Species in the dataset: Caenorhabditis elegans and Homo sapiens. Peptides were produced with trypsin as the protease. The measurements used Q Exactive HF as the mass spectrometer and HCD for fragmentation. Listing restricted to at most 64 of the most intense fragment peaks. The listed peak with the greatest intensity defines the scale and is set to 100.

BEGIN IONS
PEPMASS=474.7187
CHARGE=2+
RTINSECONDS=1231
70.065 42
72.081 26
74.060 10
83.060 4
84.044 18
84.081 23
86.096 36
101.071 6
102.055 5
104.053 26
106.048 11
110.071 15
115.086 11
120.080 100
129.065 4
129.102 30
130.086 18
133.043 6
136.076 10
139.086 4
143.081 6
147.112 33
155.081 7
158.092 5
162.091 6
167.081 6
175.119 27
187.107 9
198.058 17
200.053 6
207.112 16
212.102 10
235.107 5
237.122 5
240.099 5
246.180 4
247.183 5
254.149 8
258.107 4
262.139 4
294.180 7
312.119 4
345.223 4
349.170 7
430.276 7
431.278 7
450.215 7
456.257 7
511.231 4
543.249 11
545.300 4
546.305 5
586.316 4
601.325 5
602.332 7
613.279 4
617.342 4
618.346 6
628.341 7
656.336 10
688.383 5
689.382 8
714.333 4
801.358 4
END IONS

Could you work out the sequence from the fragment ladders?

The 2+ precursor ion, m/z 474.7187, has neutral mass 947.423 Da.

y ladder from the C-terminus, baseline water + proton = 19.018:
y1 147.112: +128.094 = K
y2 262.139: +115.027 = D
y3 349.170: +87.031 = S
y4 450.215: +101.045 = T
y5 613.279: +163.064 = Y
y6 714.333: +101.054 = T
y7 801.358: +87.025 = S
Delta mass, final y ion to intact peptide (MH+): 147.07 = F

The spectrum matches FSTYTSDK, whose calculated mass is 947.424 Da.

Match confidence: 99%
Marked peaks:
y1	147.112
y2	262.139
y3	349.170
y4	450.215
y5	613.279
y6	714.333
y7	801.358
b2	235.107
y1-H2O	129.102
y1-NH3	130.086
a2	207.112
imm T	74.060
imm K-NH3	84.081
imm F	120.080
imm Y	136.076